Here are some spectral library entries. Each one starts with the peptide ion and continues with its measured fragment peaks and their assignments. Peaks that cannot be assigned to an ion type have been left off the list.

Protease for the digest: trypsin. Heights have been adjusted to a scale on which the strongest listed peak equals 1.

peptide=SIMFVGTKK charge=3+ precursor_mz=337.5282
72.082/0.075 (immonium V)
84.081/0.066 (immonium K-NH3)
86.097/0.288 (immonium L/I)
104.053/0.187 (immonium M)
120.081/0.113 (immonium F)
129.103/0.252 (y1-H2O)
130.086/0.016 (y1-NH3)
147.113/0.045 (y1)
173.129/1.000 (a2)
201.123/0.080 (b2)
212.139/0.031 (TK-H2O internal)
219.149/0.063 (FV-CO internal)
230.149/0.028 (TK internal)
247.144/0.012 (FV internal)
251.121/0.440 (MF-CO internal)
269.161/0.011 (GTK-H2O internal)
275.208/0.045 (y2)
279.116/0.106 (MF internal)
287.173/0.012 (GTK internal)
332.165/0.010 (b3)
340.211/0.016 (y6++)
376.255/0.025 (y3)
386.241/0.010 (VGTK internal)
405.730/0.040 (y7++)
415.267/0.040 (y4-H2O)
433.277/0.153 (y4)
514.333/0.034 (y5-H2O)
532.346/0.247 (y5)
679.414/0.139 (y6)
Conf.: secure

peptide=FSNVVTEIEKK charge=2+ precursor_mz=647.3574
120.081/1.000 (immonium F)
129.103/0.260 (y1-H2O)
130.087/0.059 (y1-NH3)
147.113/0.185 (y1)
173.129/0.038 (VT-CO internal)
186.124/0.304 (NV-CO internal)
201.123/0.039 (VT internal)
202.082/0.141 (SN internal)
207.113/0.346 (a2)
214.119/0.059 (NV internal)
217.096/0.038 (b2-H2O)
231.099/0.046 (TE internal)
235.107/0.223 (b2)
257.197/0.048 (y2-H2O)
275.208/0.268 (y2)
301.150/0.056 (SNV internal)
331.141/0.173 (b3-H2O)
349.149/0.407 (b3)
386.239/0.039 (y3-H2O)
404.250/0.079 (y3)
420.224/0.347 (a4)
448.220/0.298 (b4)
517.336/0.064 (y4)
547.288/0.043 (b5)
573.825/0.054 (y10++)
638.838/0.037 (p-NH3++)
747.426/0.697 (y6)
846.494/0.958 (y7)
945.561/0.175 (y8)
1059.595/0.176 (y9)
Conf.: secure